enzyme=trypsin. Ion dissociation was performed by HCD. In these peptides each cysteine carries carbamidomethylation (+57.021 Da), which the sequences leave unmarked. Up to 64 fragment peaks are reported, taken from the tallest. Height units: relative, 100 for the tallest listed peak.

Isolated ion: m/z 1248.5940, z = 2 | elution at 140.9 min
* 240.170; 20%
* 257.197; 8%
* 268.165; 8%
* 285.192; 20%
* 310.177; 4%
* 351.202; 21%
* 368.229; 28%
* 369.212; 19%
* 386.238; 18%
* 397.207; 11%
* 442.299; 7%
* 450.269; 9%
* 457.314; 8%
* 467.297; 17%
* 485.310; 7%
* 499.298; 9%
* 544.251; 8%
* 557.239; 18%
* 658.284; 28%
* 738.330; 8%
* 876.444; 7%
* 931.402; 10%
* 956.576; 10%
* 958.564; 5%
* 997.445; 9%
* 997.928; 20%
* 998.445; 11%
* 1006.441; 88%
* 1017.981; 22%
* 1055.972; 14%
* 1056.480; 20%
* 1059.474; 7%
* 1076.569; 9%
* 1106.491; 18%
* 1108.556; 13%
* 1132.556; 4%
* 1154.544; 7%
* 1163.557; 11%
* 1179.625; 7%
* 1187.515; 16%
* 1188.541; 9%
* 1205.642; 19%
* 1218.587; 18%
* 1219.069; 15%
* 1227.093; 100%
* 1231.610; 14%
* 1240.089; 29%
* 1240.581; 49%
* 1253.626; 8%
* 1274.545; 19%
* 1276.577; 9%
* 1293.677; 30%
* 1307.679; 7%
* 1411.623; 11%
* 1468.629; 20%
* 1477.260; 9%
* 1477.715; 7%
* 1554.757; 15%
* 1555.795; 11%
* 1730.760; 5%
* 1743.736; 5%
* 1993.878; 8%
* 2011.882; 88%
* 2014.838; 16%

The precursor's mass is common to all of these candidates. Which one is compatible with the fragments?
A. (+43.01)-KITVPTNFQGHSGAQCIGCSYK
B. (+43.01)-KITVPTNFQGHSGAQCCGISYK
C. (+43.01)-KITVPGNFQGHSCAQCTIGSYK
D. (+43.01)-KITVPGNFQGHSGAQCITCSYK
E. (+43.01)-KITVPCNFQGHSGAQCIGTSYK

Final answer: D, (+43.01)-KITVPGNFQGHSGAQCITCSYK.

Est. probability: 99%
Annotated peaks: [(310.18, "y2"), (397.21, "y3"), (557.24, "y4"), (658.28, "y5"), (931.40, "y7"), (1059.47, "y8"), (1187.52, "y10"), (1274.55, "y11"), (1411.62, "y12"), (1468.63, "y13"), (1743.74, "y15"), (2011.88, "y18"), (1006.44, "y18(2+)"), (1055.97, "y19(2+)"), (1106.49, "y20(2+)"), (285.19, "b2"), (386.24, "b3"), (485.31, "b4"), (1993.88, "y18-H2O"), (997.45, "y18-H2O(2+)"), (997.93, "y18-NH3(2+)"), (1154.54, "y21-NH3(2+)"), (268.17, "b2-NH3"), (368.23, "b3-H2O"), (369.21, "b3-NH3"), (467.30, "b4-H2O"), (257.20, "a2"), (457.31, "a4"), (1240.09, "parent-NH3(2+)"), (544.25, "internal PGNFQ"), (1056.48, "y19(2+) iso1"), (1240.58, "parent-NH3(2+) iso1")]